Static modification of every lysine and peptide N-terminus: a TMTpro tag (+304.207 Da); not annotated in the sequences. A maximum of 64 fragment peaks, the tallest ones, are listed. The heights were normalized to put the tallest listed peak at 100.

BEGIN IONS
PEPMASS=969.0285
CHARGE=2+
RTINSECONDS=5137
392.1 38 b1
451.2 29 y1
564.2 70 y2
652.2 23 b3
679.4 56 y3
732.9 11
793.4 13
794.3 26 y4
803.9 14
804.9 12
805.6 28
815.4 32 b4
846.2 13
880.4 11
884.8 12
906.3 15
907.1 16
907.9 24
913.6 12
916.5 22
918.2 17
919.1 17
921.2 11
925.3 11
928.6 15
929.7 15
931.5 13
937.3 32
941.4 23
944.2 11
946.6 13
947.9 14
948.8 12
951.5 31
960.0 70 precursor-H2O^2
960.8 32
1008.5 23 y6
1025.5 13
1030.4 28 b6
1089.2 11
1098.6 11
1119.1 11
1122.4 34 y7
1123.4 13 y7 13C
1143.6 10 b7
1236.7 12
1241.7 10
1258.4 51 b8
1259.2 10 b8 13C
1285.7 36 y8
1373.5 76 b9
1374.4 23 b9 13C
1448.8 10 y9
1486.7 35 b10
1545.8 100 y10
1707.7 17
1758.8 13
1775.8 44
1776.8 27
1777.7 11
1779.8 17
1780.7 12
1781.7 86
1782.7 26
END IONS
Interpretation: SPYYNTIDDLK (near certain, 99%)
Modified residues: only the fixed ones
Chemical formula: C76[13C]14H139N15[15N]4O27
Calculated mass: 1936.0439 Da
Error: -0.7 ppm
Protein match: Keratin, type I cytoskeletal 9 (KRT9, P35527)
Position in protein: 202-212
Order not fixed by the main ion series: none

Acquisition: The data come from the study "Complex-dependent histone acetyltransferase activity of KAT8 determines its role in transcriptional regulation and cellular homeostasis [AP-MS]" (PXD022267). Sample: Homo sapiens. Protein cleavage by trypsin. Instrument: Orbitrap Fusion Lumos, CID. Expect fragment mass errors of up to 0.5 m/z.